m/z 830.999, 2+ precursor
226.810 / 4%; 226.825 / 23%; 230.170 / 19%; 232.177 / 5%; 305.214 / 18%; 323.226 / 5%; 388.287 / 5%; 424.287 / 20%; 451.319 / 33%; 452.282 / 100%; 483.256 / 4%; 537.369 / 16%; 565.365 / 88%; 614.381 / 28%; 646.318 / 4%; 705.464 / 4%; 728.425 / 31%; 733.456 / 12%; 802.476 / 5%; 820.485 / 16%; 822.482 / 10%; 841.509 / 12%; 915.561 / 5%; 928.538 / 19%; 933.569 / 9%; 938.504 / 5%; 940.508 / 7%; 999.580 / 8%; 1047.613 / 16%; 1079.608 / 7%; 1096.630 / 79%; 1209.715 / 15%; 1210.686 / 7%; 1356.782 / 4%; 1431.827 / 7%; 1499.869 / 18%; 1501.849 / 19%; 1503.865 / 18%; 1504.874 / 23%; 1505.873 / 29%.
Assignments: {"452.282": "b1", "565.365": "b2", "1096.630": "y7", "451.319": "y1", "728.425": "y3", "614.381": "y2", "424.287": "a1", "928.538": "y5", "305.214": "tag ion", "820.485": "b5", "537.369": "a2", "1047.613": "b7", "1209.715": "y8", "841.509": "y4", "733.456": "b4", "822.482": "prec-NH3²⁺", "933.569": "b6", "999.580": "y6", "1210.686": "b8", "1079.608": "y7-NH3", "802.476": "b5-H2O", "915.561": "b6-H2O", "705.464": "a4", "646.318": "int PASLNY", "483.256": "int PASLN"}
Peptide: (+304.21)-FLPASLNYK(+304.21)
Assignment confidence: confident
Calculated monoisotopic mass: 1659.9845 Da; Bonds covered: 8 of 8; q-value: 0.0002; Protein: Putative Zn-dependent protease (Bd1975, Q6MLN2)

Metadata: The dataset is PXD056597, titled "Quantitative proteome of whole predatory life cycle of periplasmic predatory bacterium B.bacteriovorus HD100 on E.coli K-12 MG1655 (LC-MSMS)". The sample was taken from Bdellovibrio bacteriovorus HD100. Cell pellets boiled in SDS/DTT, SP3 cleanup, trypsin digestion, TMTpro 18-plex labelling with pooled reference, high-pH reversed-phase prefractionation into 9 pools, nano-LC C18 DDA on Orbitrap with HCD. Recorded for this sample: strain: HD100 and K-12 MG1655; material: cell pellet; genotype: wild type; medium: Ca/HEPES buffer. Digestion of the proteins employed trypsin. Data were collected on Orbitrap Fusion Lumos.